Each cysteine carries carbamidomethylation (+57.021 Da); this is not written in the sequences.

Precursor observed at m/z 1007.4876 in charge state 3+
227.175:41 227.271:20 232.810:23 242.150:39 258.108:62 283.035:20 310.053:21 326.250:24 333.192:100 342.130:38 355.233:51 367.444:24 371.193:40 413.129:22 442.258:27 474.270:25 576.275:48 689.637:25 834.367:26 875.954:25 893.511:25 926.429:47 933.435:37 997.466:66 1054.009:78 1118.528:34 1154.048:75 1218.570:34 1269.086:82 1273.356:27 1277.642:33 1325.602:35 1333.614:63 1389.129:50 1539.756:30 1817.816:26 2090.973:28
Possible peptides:
* LLQETEAELQTLQQRFEEEENEWK (confidence 0.99)
Matched intensity: 63%
Cleavages seen: 12 of 23
Taxon: Sparus aurata
Neutral mass: 3019.441 Da
Explained peaks: [(333.192, "y2+"), (576.275, "y4+"), (834.367, "y6+"), (933.435, "y14++"), (997.466, "y15++"), (1054.009, "y16++"), (1118.528, "y17++"), (1154.048, "y18++"), (1218.570, "y19++"), (1269.086, "y20++"), (1333.614, "y21++"), (227.175, "b2+"), (355.233, "b3+"), (1389.129, "y22-NH3++"), (242.150, "internal-LQ"), (258.108, "internal-QE"), (371.193, "internal-LQE")]

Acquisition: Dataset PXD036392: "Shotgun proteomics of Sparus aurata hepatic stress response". The origin of the sample is Sparus aurata. The sample: material: liver; trial: overcrowding; time: 54 days. The proteins underwent trypsin digestion. The peptides were measured on Q Exactive.